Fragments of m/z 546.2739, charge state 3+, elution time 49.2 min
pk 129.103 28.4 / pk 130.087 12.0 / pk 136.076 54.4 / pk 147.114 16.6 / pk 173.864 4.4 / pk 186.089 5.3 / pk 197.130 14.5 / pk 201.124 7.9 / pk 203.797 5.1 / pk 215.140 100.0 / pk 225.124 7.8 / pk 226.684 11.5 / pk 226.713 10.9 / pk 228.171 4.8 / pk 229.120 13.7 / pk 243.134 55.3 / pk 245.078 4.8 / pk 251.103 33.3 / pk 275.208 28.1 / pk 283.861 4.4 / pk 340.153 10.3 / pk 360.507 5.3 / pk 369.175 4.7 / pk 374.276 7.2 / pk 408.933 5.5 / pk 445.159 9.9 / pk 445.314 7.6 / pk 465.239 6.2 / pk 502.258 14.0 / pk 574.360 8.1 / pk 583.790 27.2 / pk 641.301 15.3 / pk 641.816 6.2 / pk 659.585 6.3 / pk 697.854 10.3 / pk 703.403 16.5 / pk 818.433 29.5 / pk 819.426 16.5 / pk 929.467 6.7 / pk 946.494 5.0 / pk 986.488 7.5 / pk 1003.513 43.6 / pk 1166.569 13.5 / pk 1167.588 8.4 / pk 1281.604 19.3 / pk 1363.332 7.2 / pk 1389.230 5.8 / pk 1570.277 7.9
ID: LEIDYGQDEEAVKK, 0.99
Modified residues: none
Bond coverage: 12 of 13
Protein: Poly [ADP-ribose] polymerase 1 (PARP1, P09874)
Neutral mass: 1635.800 Da
Peptide ends: one end was not made by the enzyme
Order taken from the database: L1-E2
Annotation:
mz,ion
147.114,y1
275.208,y2
374.276,y3
445.314,y4
574.360,y5
703.403,y6
818.433,y7
946.494,y8
1003.513,y9
502.258,y9^2+
1166.569,y10
583.790,y10^2+
1281.604,y11
641.301,y11^2+
697.854,y12^2+
243.134,b2
129.103,y1-H2O
130.087,y1-NH3
929.467,y8-NH3
465.239,y8-NH3^2+
986.488,y9-NH3
225.124,b2-H2O
215.140,a2
186.089,internal-GQ
201.124,internal-ID-CO
228.171,internal-VK
229.120,internal-ID
245.078,internal-DE
445.159,internal-DEEA
136.076,immonium Y

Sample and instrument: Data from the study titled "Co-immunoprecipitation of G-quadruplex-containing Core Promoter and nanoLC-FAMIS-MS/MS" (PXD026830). The sample originates from Homo sapiens. The digest was prepared with trypsin. Acquisition: HCD on Orbitrap Exploris 480.